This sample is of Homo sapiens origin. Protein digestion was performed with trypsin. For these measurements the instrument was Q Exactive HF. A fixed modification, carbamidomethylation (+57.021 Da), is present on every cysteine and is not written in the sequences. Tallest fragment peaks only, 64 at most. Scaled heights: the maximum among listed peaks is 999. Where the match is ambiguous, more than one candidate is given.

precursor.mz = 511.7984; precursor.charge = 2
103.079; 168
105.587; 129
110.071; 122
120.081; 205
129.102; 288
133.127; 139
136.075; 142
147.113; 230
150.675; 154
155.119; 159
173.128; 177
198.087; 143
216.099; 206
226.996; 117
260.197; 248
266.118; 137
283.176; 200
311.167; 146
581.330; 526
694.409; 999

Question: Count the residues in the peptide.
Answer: It contains 10 residues.

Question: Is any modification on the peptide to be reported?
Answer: No, none.

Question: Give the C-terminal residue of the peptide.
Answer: The residue is lysine (K).

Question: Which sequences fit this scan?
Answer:
* AGSILASYLK, 99%

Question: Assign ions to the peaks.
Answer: 147.11 [y1], 260.20 [y2], 581.33 [y5], 694.41 [y6], 216.10 [b3], 129.10 [y1-H2O], 198.09 [b3-H2O], 136.08 [immonium Y]

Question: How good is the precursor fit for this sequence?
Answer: The calculated value is m/z 511.7977, and the resulting error is +1.4 ppm.